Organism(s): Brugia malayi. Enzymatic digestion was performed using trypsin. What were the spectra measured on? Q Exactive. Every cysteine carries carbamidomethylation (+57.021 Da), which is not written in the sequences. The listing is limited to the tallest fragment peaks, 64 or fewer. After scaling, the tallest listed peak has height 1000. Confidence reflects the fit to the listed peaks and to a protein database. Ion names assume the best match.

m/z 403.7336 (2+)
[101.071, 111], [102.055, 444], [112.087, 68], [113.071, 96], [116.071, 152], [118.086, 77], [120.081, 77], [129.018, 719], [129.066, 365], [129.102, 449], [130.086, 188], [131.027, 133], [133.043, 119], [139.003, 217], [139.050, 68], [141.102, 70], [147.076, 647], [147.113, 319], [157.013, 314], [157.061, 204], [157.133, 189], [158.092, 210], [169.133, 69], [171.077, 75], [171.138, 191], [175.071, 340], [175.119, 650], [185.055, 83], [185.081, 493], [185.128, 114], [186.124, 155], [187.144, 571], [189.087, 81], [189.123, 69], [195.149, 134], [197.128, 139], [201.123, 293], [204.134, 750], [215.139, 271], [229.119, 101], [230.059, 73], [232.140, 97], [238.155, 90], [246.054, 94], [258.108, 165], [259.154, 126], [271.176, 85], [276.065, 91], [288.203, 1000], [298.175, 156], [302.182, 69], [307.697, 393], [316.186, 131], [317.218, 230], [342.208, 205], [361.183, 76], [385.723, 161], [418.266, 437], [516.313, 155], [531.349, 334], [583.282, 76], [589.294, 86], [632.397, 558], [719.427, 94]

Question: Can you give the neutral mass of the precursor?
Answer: With 1.00728 as the proton mass, (m/z − 1.00728) × 2 = 805.453 Da.

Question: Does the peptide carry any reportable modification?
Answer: No modification to report.

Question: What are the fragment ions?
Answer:
y2: 204.13
a2: 147.08
y6: 632.40
y1-18: 129.10
y4: 418.27
y6-18(2+): 307.70
b2: 175.07
y5: 531.35
y1: 147.11
y4-17(2+): 201.12
y3: 317.22
b2-18: 157.06
y1-17: 130.09
b3-18: 258.11
internal-TLT-18: 298.18
y2-18: 186.12
internal-TLT: 316.19
y7: 719.43

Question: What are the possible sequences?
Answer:
- SSTLTIGK - confident, 99%

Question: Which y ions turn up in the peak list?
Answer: y1, y2, y3, y4, y5, y6 and y7.

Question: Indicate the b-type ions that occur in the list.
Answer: b2.